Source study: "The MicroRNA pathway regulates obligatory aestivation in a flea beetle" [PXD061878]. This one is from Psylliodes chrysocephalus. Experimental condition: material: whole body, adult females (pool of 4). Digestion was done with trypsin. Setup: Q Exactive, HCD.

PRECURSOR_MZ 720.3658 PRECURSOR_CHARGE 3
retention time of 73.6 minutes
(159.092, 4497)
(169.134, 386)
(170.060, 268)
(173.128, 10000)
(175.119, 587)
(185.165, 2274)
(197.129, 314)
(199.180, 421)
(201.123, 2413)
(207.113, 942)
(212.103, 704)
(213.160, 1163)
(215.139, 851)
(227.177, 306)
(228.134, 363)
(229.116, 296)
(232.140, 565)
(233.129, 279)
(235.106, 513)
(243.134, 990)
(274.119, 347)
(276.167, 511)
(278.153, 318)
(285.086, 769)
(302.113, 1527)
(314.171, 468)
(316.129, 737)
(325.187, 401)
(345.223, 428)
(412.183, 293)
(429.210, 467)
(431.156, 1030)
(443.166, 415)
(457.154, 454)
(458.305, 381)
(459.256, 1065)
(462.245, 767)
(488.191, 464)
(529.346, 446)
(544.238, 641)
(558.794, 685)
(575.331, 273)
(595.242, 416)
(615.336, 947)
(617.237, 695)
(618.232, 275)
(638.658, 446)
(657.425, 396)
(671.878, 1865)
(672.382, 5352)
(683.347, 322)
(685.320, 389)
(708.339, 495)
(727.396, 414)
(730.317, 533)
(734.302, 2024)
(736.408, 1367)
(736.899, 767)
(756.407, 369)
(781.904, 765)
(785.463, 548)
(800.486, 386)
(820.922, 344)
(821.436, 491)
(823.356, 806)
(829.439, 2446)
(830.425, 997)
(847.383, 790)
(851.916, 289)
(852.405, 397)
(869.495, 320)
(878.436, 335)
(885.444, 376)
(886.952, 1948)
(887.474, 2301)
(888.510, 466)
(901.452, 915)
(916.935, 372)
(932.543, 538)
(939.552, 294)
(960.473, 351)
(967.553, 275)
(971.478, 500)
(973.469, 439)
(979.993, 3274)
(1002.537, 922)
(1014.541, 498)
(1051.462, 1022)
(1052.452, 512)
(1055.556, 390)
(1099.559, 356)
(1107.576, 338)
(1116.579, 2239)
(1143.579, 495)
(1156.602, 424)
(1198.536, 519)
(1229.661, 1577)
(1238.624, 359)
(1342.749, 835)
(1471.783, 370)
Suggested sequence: TVWDWELLNDSKPIWTR - near certain, 99%
Formula: C101H147N25O28 | Theoretical neutral mass: 2158.0847 Da | Mass error: -4.2 ppm | Matched intensity: 59% | Cleavages seen: 14 of 16
Explained peaks: 173.128 = a2 | 672.382 = y5 | 159.092 = immonium W | 979.993 = y15++ | 829.439 = y13++ | 201.123 = b2 | 1116.579 = y9 | 886.952 = y14++ | 671.878 = y11++ | 1229.661 = y10 | 302.113 = WD internal | 431.156 = DWE internal | 243.134 = EL internal | 615.336 = y10++ | 1002.537 = y8 | 215.139 = EL-CO internal | 1342.749 = y11 | 462.245 = y3 | 316.129 = WE internal | 617.237 = WDWE internal | 558.794 = y9++ | 544.238 = DWEL internal | 175.119 = y1 | 276.167 = y2 | 971.478 = y15-NH3++ | 429.210 = WEL internal | 488.191 = WDW internal | 199.180 = LL-CO internal | 727.396 = y12-H2O++ | 800.486 = y6 | 1471.783 = y12 | 228.134 = LN internal | 1099.559 = y9-NH3 | 274.119 = WD-CO internal | 820.922 = y13-NH3++ | 878.436 = y14-NH3++ | 869.495 = y7-H2O | 227.177 = LL internal | 575.331 = y4